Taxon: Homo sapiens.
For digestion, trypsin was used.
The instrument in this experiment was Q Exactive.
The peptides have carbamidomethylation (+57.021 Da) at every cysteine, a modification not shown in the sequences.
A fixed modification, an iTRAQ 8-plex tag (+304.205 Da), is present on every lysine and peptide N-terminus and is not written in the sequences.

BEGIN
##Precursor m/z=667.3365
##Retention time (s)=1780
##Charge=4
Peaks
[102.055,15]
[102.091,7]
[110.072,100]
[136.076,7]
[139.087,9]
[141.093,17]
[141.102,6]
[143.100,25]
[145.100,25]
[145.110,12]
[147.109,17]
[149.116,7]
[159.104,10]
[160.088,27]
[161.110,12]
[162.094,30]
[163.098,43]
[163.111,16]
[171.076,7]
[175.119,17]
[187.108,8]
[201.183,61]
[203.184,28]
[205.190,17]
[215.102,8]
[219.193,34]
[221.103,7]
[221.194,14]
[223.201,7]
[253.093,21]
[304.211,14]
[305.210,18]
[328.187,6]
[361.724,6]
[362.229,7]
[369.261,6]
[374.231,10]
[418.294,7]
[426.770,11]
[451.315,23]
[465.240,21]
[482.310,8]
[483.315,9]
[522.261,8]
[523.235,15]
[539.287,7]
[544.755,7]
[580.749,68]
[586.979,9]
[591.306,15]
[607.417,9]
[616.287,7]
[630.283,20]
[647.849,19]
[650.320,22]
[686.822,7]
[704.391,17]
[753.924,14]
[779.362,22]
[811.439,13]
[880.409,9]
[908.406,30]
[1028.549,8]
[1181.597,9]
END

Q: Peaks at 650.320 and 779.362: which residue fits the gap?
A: Observed difference: 129.042. Matching residue: glutamate (E). Residue mass: 129.043.

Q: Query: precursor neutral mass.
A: 2665.317 Da; that is (m/z − 1.00728) times 4.

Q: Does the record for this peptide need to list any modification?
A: No.

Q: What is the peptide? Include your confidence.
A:
- CGQEEHDVLLSNEEDRK: confident

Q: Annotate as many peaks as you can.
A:
m/z 102.055: E immonium
m/z 110.072: H immonium
m/z 187.108: internal-DV-CO
m/z 215.102: internal-DV
m/z 253.093: internal-HD
m/z 304.211: y2 2+
m/z 305.210: cleaved tag
m/z 328.187: internal-DVL
m/z 361.724: y3 2+
m/z 451.315: y1
m/z 465.240: b1
m/z 522.261: b2
m/z 523.235: b6 2+
m/z 580.749: b7 2+
m/z 586.979: y12 3+
m/z 591.306: y7 2+
m/z 607.417: y2
m/z 630.283: b8 2+
m/z 647.849: y8 2+
m/z 650.320: b3
m/z 686.822: b9 2+
m/z 704.391: y9 2+
m/z 753.924: y10 2+
m/z 779.362: b4
m/z 811.439: y11 2+
m/z 880.409: a5
m/z 908.406: b5
m/z 1181.597: y7

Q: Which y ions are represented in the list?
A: y1, y2, y3, y7, y8, y9, y10, y11 and y12.

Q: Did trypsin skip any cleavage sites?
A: 1, namely after R16.

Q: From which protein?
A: Testin (TES, Q9UGI8), residues 46 to 62.